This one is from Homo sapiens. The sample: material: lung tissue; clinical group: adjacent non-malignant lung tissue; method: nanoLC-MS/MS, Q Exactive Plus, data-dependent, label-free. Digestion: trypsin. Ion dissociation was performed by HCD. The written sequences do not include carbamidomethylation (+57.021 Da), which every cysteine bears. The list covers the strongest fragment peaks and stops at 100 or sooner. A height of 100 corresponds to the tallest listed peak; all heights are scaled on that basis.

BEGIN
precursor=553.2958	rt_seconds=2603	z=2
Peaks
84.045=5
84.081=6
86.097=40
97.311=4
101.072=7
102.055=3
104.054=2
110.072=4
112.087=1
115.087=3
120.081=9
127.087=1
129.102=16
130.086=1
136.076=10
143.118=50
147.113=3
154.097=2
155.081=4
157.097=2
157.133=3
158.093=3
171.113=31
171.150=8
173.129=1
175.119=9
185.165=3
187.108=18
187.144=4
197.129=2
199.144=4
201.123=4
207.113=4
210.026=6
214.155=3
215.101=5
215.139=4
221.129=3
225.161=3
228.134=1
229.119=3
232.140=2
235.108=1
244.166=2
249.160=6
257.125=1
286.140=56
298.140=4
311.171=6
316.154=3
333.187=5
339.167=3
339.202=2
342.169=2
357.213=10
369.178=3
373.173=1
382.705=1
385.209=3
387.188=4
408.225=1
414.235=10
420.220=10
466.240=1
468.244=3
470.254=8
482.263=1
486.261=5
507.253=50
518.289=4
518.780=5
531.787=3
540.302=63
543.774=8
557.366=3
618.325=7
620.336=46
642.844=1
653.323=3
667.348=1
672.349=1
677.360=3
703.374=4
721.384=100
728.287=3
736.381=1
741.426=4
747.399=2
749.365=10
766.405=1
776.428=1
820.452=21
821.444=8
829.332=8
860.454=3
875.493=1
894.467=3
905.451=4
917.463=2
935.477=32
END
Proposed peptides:
#1 GLN(deam)VTLSSTGR (prob. 99%)
PTMs: deamidation on N3; Formula: C45H80N14O18; Theoretical neutral mass: 1104.5775 Da; Mass error: -0.4 ppm; Matched intensity: 61%; Neutral mass: 1104.577 Da; Order not fixed by the main ion series: G1-L2
Annotation: 175.119: y1; 232.140: y2; 333.187: y3; 420.220: y4; 507.253: y5; 620.336: y6; 721.384: y7; 820.452: y8; 935.477: y9; 468.244: y9(2+); 171.113: b2; 286.140: b3; 385.209: b4; 486.261: b5; 158.093: y1-NH3; 703.374: y7-H2O; 917.463: y9-H2O; 143.118: a2; 357.213: a4; 173.129: int(VT-CO); 187.108: int(N(deam)V-CO); 187.144: int(TL-CO); 197.129: int(TL-H2O); 201.123: int(VT); 215.101: int(N(deam)V); 215.139: int(TL); 229.119: int(LN(deam)); 86.097: immonium L/I; 112.087: immonium R-NH3